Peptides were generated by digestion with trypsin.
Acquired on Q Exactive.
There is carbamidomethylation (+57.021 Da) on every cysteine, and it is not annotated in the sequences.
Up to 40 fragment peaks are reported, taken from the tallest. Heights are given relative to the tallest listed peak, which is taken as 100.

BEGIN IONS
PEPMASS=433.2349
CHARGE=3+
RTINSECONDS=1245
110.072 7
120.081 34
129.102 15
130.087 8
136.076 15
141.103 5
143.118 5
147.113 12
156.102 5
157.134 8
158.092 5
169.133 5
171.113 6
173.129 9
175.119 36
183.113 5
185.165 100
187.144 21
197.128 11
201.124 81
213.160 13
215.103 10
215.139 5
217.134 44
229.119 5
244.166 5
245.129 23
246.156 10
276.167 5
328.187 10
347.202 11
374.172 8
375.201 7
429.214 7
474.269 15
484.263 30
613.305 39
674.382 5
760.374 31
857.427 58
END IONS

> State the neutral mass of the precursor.
1296.683 Da, obtained as 3 × (m/z − 1.00728).

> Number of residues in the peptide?
11 residues in total.

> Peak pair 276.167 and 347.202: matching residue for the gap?
Here the gap is 71.035, a match for alanine (A) with its residue mass of 71.037.

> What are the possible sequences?
LIDVPFEHATR, probability 99%

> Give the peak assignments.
{"857.427": "y7", "613.305": "y5", "175.119": "y1", "120.081": "Imm-F", "760.374": "y6", "484.263": "y4", "347.202": "y3", "328.187": "IDV internal", "374.172": "PFE internal", "110.072": "Imm-H", "429.214": "y7^2", "276.167": "y2", "158.092": "y1-NH3"}